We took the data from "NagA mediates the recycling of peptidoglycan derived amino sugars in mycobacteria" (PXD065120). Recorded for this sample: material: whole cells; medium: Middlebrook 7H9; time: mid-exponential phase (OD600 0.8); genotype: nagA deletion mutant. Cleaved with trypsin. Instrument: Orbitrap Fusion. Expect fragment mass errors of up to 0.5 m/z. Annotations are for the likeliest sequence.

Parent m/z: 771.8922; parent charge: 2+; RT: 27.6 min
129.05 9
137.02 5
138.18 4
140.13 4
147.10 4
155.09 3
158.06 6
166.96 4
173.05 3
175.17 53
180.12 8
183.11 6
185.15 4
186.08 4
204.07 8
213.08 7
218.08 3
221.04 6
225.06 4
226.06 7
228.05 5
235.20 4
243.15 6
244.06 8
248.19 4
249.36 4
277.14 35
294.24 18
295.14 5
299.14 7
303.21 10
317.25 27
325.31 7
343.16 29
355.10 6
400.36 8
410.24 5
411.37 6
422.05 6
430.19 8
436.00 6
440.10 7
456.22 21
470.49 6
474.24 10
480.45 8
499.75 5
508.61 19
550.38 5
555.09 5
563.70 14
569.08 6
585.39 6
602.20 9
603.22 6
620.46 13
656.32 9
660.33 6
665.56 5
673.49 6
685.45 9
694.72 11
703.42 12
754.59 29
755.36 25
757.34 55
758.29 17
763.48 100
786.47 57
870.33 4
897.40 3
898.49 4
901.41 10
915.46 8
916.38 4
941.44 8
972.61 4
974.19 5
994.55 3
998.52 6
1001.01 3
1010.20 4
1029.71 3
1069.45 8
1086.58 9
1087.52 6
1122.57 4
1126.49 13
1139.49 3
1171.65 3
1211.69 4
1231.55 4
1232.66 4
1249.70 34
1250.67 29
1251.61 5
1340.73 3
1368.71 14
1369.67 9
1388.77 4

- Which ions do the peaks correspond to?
  y1 +R: 175.17
y6: 673.49
y7 +L: 786.47
y8 +D: 901.41
y9 +A: 972.61
y10 +N: 1086.58
y11 +Y: 1249.70
y12(2+) +R: 703.42
b2 +HR: 294.24
b6: 757.34
b8 +LA: 941.44
b9 +G: 998.52
b10 +Q: 1126.49
b11(2+) +I: 620.46
b12 +E: 1368.71
y1-17: 158.06
y5-17: 585.39
y6-17: 656.32
y11-18: 1231.55
y11-17: 1232.66
y12-17: 1388.77
b2-17: 277.14
a11: 1211.69
a12: 1340.73
b6 isotope: 758.29
y10 isotope: 1087.52
y11 isotope: 1250.67
b12 isotope: 1369.67

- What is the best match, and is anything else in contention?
  #1 HRYNADLAGQIER 0.99

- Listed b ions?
  b2, b6, b8, b9, b10, b11 and b12.

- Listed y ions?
  y1, y6, y7, y8, y9, y10, y11 and y12.